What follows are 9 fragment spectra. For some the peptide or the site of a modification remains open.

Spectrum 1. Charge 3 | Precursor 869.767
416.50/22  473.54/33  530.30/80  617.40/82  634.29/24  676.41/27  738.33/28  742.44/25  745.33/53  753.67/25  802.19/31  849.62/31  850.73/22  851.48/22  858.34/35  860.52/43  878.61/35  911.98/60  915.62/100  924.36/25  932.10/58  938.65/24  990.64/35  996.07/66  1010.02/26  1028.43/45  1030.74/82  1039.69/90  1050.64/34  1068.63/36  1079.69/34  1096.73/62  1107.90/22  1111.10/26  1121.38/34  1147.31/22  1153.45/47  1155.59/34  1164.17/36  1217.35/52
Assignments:
  416.50 y3
  473.54 y4
  530.30 y5
  617.40 y6
  745.33 y7
  858.34 y8
  915.62 y9
  1028.43 y22²⁺
  1164.17 y25²⁺
  932.10 b20²⁺
  996.07 b21²⁺
  1039.69 b22²⁺
  1096.73 b24²⁺
  1153.45 b25²⁺
  1217.35 b26²⁺
  676.41 b15-H3PO4²⁺
  990.64 b22-H3PO4²⁺
  1030.74 b22-H2O²⁺
Interpretation: S(ph)LNSASQQVVAAAAAATAGLQSGGLQR, low, 45% / SLNSAS(ph)QQVVAAAAAATAGLQSGGLQR, very low, 20% / SLNS(ph)ASQQVVAAAAAATAGLQSGGLQR, very low, 20%
Too few site-determining ions to place the modification firmly.
Precursor neutral mass: 2606.279 Da

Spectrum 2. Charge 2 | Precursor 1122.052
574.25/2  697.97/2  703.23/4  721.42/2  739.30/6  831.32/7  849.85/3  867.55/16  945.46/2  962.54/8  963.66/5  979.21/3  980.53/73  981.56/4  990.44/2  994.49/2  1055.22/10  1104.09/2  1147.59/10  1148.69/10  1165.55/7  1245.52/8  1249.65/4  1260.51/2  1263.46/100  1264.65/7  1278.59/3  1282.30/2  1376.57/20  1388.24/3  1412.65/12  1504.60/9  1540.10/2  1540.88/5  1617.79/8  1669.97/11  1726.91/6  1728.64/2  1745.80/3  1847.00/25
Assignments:
  574.25 y5
  703.23 y6
  831.32 y7
  994.49 y8
  1263.46 y11
  1376.57 y12
  1504.60 y13
  1617.79 y14
  1745.80 y15
  1847.00 y16
  867.55 b8
  980.53 b9
  1148.69 b11
  1249.65 b12
  1412.65 b13
  1540.88 b14
  1669.97 b15
  1726.91 b16
  1165.55 y11-H3PO4
  1245.52 y11-H2O
  1278.59 y12-H3PO4
  721.42 b7-H2O
  962.54 b9-H2O
  981.56 b9 13C
  1264.65 y11 13C
Interpretation: GLLLTQLQLPATYQEGPS(ph)SF, low, 55% / GLLLTQLQLPATYQEGPSS(ph)F, low, 40%
Too few site-determining ions to place the modification firmly.
Precursor neutral mass: 2242.089 Da

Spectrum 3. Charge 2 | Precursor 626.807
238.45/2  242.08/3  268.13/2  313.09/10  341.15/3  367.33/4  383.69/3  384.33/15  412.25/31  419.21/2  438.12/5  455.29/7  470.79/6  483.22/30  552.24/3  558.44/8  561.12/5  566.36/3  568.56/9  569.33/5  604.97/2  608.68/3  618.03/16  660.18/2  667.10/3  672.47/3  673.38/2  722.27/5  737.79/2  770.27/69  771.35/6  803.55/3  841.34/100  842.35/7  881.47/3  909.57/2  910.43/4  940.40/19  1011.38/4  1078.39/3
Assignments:
  419.21 y3
  770.27 y6
  841.34 y7
  940.40 y8
  470.79 y8²⁺
  1011.38 y9
  242.08 b3
  313.09 b4
  412.25 b5
  483.22 b6
  1078.39 b11
  384.33 a5
  455.29 a6
  618.03 precursor-H2O²⁺
  771.35 y6 13C
Interpretation: VAAAVAPSS(ph)PFR, high, 90% / VAAAVAPS(ph)SPFR, very low, 5%
Too few site-determining ions to place the modification firmly.
Precursor neutral mass: 1251.599 Da
Order taken from the database: V1-A3, P7-S9, P10-F11

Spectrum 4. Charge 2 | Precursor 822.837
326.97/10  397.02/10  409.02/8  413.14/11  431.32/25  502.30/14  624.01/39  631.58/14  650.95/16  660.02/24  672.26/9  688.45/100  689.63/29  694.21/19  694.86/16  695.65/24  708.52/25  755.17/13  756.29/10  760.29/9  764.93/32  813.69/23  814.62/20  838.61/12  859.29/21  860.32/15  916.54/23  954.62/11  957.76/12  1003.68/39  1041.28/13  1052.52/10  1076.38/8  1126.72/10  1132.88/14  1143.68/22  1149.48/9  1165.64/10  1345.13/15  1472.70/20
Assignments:
  431.32 y3
  502.30 y4
  631.58 y5
  688.45 y6
  954.62 y8
  708.52 y13²⁺
  1143.68 b12
  1003.68 y9-H3PO4
  624.01 y12-H3PO4²⁺
  694.86 y14-H3PO4²⁺
  760.29 b9-H3PO4
  859.29 b10-H3PO4
  916.54 b11-H3PO4
  689.63 y6 13C
  860.32 b10-H3PO4 13C
Interpretation: SAAAGGEM(ox)S(ph)VGEAQQR, very high, 98%
Precursor neutral mass: 1643.659 Da
Order taken from the database: S1-A3, A4-M8, S9-V10, Q14-R16

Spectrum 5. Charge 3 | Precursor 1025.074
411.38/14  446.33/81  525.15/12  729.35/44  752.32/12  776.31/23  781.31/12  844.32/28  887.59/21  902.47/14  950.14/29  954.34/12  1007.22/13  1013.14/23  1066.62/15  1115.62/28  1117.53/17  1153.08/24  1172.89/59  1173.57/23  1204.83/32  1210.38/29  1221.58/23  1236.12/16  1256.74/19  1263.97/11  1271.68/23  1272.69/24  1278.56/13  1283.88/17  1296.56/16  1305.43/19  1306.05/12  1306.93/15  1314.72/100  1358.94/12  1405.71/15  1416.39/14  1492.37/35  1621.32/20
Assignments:
  446.33 y4
  729.35 y7
  844.32 y8
  1117.53 y21²⁺
  1153.08 y22²⁺
  1210.38 y23²⁺
  1115.62 b21²⁺
  1172.89 b22²⁺
  1221.58 b23²⁺
  1314.72 b25²⁺
  887.59 b17-H3PO4²⁺
  1066.62 b21-H3PO4²⁺
  1305.43 b25-H2O²⁺
  752.32 y15²⁺ or b7-NH3
Interpretation: LVEQALDAM(ox)GDEDS(ph)GDEDGDADPSVPSSR, high, 90%
Precursor neutral mass: 3072.200 Da
Order taken from the database: L1-L6, M9-A21, S24-V25, P26-R29

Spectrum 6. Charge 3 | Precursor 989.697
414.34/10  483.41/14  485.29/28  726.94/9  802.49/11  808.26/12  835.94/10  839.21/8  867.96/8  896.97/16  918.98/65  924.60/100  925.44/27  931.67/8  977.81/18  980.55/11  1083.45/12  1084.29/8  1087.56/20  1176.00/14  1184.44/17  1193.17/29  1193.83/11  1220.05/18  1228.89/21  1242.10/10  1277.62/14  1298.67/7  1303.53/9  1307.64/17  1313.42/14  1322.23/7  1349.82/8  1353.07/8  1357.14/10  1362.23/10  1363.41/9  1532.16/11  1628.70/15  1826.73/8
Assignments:
  414.34 y4
  485.29 y5
  802.49 y8
  1307.64 y23²⁺
  483.41 b4
  1083.45 b18²⁺
  1184.44 b20²⁺
  1242.10 b21²⁺
  1277.62 b22²⁺
  1628.70 y15-NH3
  839.21 y16-H3PO4²⁺
  1298.67 y23-H2O²⁺
  835.94 b15-H3PO4²⁺
  918.98 b16-H3PO4²⁺
  1193.17 b21-H3PO4²⁺
  1228.89 b22-H3PO4²⁺
  1362.23 b25-H3PO4²⁺
Interpretation: KKPEPES(ph)DSDEESDDS(ph)DDSDDAPAVK, very low, 20% / KKPEPESDS(ph)DEESDDS(ph)DDSDDAPAVK, very low, 20% / KKPEPES(ph)DSDEES(ph)DDSDDSDDAPAVK, very low, 15% / KKPEPESDSDEES(ph)DDS(ph)DDSDDAPAVK, very low, 10%
Too few site-determining ions to place the modification firmly.
Precursor neutral mass: 2966.069 Da

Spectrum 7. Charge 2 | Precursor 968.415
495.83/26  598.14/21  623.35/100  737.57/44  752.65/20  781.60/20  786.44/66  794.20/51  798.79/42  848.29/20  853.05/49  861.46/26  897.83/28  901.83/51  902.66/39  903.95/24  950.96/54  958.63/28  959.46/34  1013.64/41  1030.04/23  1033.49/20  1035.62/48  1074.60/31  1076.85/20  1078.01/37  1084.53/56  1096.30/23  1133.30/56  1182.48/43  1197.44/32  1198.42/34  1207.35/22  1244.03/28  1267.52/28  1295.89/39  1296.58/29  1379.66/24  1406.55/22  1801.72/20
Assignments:
  623.35 y5
  786.44 y6
  958.63 y8
  1182.48 y10
  848.29 y15²⁺
  1035.62 b10
  1084.53 y10-H3PO4
  1406.55 y12-NH3
  737.57 b7-NH3
  1296.58 b12-NH3
  959.46 precursor-H2O²⁺
Interpretation: QLGTLQLGS(ph)GDYPSS(ph)PR, moderate, 75% / QLGTLQLGS(ph)GDYPS(ph)SPR, very low, 20%
Too few site-determining ions to place the modification firmly.
Precursor neutral mass: 1934.815 Da

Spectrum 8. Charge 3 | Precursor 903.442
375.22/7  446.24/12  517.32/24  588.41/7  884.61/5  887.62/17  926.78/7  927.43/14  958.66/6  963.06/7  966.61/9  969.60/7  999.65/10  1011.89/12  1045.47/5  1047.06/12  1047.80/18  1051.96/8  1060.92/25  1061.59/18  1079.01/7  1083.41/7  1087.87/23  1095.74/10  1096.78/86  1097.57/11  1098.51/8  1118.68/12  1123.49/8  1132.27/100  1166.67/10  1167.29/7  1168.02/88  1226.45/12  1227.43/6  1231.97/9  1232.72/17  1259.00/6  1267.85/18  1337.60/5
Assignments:
  375.22 y3
  446.24 y4
  517.32 y5
  588.41 y6
  887.62 y9
  958.66 y10
  1045.47 y11
  927.43 y19²⁺
  969.60 b10
  1226.45 b12
  1096.78 b23²⁺
  1132.27 b24²⁺
  1168.02 b25²⁺
  1231.97 b26²⁺
  1267.85 b27²⁺
  999.65 b11-H3PO4
  1051.96 b22-H2O²⁺
  1047.80 b23-H3PO4²⁺
  1083.41 b24-H3PO4²⁺
  1118.68 b25-H3PO4²⁺
  1011.89 b21²⁺ or b22-H3PO4²⁺
  1060.92 b22²⁺ or y23-H3PO4²⁺
  1227.43 b12 13C
Interpretation: SLTTSGS(ph)AALQEPGAVLSAAEVAAAEAR, very low, 20% / SLTTS(ph)GSAALQEPGAVLSAAEVAAAEAR, very low, 20% / S(ph)LTTSGSAALQEPGAVLSAAEVAAAEAR, very low, 20% / SLTT(ph)SGSAALQEPGAVLSAAEVAAAEAR, very low, 10%
Too few site-determining ions to place the modification firmly.
Precursor neutral mass: 2707.304 Da

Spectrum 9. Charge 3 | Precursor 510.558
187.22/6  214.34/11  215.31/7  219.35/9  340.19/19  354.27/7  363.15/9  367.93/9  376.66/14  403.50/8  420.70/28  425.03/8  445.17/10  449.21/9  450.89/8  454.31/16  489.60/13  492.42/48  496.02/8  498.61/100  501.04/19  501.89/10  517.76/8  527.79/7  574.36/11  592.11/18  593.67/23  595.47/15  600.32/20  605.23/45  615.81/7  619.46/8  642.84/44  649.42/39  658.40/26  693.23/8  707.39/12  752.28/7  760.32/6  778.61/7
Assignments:
  605.23 y5
  752.28 y6
  376.66 y6²⁺
  658.40 y11²⁺
  707.39 b6
  354.27 b6²⁺
  778.61 b7
  420.70 y8-H3PO4²⁺
  527.79 y10-H3PO4²⁺
  649.42 y11-H2O²⁺
  574.36 b5-H2O
  760.32 b7-H2O
  454.31 b8-H2O²⁺
  187.22 a2
  363.15 y3-H2O or y7-H3PO4²⁺
Interpretation: LTYTLDAM(ox)S(ph)GSFK, low, 50% / LTYTLDAM(ox)SGS(ph)FK, low, 50%
Too few site-determining ions to place the modification firmly.
Precursor neutral mass: 1528.652 Da

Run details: The proteins had been digested by trypsin. Recorded on LTQ Orbitrap. The fragment scans are low resolution (about ±0.5 m/z).